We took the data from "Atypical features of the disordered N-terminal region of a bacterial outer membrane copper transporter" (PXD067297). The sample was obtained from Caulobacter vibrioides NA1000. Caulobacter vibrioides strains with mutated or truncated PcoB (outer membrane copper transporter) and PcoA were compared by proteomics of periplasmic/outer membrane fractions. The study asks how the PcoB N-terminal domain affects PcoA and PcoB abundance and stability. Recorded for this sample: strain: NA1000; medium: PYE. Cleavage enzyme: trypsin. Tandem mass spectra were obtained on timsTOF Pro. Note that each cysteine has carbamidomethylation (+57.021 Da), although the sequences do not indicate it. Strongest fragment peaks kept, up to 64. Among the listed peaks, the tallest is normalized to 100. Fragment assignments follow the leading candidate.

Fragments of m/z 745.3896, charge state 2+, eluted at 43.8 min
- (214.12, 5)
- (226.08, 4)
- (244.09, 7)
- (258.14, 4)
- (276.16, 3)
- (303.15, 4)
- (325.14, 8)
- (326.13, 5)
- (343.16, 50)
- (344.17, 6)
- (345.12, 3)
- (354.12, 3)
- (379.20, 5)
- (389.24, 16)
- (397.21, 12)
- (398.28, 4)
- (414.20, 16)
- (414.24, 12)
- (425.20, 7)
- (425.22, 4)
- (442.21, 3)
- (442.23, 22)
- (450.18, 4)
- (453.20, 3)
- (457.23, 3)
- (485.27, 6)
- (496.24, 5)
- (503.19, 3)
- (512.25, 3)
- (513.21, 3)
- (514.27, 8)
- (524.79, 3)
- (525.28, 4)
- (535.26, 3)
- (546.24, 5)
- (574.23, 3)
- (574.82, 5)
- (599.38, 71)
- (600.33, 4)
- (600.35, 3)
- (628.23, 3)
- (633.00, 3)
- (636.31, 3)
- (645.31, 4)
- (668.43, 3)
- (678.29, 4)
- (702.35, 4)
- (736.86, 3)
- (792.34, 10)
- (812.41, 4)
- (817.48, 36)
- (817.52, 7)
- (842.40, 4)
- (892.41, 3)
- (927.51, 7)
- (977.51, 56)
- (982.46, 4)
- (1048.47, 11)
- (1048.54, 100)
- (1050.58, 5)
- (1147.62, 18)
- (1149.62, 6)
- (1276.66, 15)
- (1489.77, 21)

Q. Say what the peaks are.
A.
214.12: b2
258.14: y2-H2O
276.16: y2
326.13: b3-NH3
343.16: b3
389.24: y3
414.20: int(NEVA)
414.24: a4
425.20: b4-NH3
442.23: b4
450.18: int(ACAF)
496.24: b5-NH3
524.79: y9++
599.38: y5
736.86: parent-NH3++
817.48: y7
977.51: y8
1048.54: y9
1147.62: y10
1276.66: y11
1489.77: parent

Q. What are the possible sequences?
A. VNEVACAFPILEK [confident, 99%]

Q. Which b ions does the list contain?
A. b2, b3 and b4.

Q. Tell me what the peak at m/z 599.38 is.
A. The peak at m/z 599.38 is y5: the last 5 residues (PILEK), charge 1+.